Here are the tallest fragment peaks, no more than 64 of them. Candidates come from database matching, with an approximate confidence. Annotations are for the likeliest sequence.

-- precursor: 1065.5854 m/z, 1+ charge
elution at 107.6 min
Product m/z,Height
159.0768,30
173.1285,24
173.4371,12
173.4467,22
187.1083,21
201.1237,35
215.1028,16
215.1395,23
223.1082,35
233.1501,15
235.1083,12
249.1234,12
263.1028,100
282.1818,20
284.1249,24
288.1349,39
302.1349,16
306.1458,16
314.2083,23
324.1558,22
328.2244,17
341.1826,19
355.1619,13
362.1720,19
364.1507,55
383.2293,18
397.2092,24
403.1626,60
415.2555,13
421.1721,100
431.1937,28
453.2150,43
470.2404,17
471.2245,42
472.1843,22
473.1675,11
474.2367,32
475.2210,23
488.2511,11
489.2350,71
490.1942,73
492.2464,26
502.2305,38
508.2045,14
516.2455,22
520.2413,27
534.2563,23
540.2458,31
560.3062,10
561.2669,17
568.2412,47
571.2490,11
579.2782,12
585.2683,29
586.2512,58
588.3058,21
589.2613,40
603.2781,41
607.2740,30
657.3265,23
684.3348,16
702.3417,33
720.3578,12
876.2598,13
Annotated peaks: b2 159.0768, y2-H2O 215.1395, y2 233.1501, b3 306.1458, y3-H2O 328.2244, b4 421.1721, a5 492.2464, b5-H2O 502.2305, b5 520.2413, a6 579.2782, b6-H2O 589.2613, b6 607.2740, b7-H2O 702.3417, b7 720.3578
Proposed sequence: GTFDVSILTI 55%; GTFDVSLLTI 40%
These differ only by I and L, which have the same mass.
Neutral mass: 1064.578 Da

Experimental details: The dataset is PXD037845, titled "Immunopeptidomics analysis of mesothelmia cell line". Organism(s): Homo sapiens. Enzyme field: none; sample not digested. The mass spectrometer used for acquisition was Orbitrap Fusion.